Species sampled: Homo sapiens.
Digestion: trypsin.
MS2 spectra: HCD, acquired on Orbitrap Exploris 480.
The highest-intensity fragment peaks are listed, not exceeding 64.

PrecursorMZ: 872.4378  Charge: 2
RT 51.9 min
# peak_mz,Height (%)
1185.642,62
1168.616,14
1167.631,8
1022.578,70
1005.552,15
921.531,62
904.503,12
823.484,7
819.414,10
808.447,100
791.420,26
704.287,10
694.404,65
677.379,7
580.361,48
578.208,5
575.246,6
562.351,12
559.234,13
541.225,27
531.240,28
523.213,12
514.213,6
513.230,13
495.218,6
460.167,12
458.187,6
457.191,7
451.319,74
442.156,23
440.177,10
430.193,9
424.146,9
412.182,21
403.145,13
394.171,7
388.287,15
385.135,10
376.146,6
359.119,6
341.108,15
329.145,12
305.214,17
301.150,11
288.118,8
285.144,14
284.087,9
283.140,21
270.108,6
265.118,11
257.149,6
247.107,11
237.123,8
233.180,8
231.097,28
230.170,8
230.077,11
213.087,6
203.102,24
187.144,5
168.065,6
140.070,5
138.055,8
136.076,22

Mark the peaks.
136.076	immonium Y
203.102	a2
213.087	b2-H2O
230.077	int(GDG)
231.097	b2
237.123	int(YT-CO)
247.107	int(YT-H2O)
265.118	int(YT)
270.108	b3-H2O
288.118	b3
305.214	tag ion
329.145	int(GDGV)
359.119	int(EGDG)
385.135	b4-H2O
403.145	b4
442.156	b5-H2O
451.319	y1
460.167	b5
531.240	a6
541.225	b6-H2O
559.234	b6
562.351	y2-H2O
580.361	y2
677.379	y3-NH3
694.404	y3
704.287	b7-H2O
791.420	y4-NH3
808.447	y4
904.503	y5-NH3
921.531	y5
1005.552	y6-NH3
1022.578	y6
1167.631	y7-H2O
1168.616	y7-NH3
1185.642	y7

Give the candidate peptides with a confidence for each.
* TEGDGVYTLNNEK[TMTpro] 99%